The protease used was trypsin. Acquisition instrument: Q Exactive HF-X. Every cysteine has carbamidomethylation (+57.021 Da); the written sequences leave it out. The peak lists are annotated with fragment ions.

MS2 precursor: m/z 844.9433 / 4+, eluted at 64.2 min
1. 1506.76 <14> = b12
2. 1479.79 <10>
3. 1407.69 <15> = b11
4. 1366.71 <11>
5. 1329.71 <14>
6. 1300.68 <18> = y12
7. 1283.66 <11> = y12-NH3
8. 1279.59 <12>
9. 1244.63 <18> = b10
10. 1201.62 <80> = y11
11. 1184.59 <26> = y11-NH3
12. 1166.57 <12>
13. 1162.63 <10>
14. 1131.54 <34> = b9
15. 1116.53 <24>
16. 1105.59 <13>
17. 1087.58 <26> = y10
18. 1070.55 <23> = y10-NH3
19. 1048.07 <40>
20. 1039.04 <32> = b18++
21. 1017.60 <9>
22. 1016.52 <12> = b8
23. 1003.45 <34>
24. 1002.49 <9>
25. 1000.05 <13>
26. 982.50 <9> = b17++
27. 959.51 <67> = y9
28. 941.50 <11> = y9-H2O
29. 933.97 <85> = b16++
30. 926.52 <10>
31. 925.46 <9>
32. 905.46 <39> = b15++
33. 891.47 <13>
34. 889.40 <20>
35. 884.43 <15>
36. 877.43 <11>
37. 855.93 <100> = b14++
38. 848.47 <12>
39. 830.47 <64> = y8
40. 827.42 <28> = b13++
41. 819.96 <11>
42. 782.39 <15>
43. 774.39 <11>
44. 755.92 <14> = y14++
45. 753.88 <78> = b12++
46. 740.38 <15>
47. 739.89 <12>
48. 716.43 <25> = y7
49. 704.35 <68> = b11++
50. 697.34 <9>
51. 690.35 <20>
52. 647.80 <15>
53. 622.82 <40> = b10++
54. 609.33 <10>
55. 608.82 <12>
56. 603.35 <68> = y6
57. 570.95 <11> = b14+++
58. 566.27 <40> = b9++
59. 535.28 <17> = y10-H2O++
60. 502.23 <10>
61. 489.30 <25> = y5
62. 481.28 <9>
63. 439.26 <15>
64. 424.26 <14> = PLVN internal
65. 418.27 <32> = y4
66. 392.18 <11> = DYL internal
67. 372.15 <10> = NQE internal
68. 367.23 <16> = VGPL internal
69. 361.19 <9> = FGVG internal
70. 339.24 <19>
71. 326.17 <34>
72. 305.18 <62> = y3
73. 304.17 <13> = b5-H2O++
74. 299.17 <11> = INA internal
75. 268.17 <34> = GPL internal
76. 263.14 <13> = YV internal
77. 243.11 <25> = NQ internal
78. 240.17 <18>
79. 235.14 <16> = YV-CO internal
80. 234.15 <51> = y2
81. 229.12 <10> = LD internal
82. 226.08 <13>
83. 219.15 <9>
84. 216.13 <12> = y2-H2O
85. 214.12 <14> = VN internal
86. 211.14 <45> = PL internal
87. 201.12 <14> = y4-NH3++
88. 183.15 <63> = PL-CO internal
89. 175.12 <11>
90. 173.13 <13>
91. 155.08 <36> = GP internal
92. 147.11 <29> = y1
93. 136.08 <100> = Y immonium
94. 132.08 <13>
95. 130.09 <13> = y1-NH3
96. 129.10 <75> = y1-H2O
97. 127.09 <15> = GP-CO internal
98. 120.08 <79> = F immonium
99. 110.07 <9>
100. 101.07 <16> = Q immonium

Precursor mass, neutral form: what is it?
Evaluating 4 × (m/z − 1.00728) gives 3375.744 Da.

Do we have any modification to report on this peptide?
No, nothing to report.

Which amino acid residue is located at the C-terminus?
Residue: lysine (K).

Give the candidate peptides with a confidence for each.
KNPREDYLDIYVFGVGPLVNQENINALASK - 0.99

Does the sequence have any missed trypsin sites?
The missed-cleavage count is 2, with no cut after K1 and R4.

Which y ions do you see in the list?
y1, y2, y3, y4, y5, y6, y7, y8, y9, y10, y11, y12 and y14.

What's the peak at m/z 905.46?
m/z 905.46, ion b15++, the first 15 residues (KNPREDYLDIYVFGV), charge 2+.

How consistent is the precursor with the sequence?
The theoretical value, m/z 844.9439, yields a relative error of -0.7 ppm.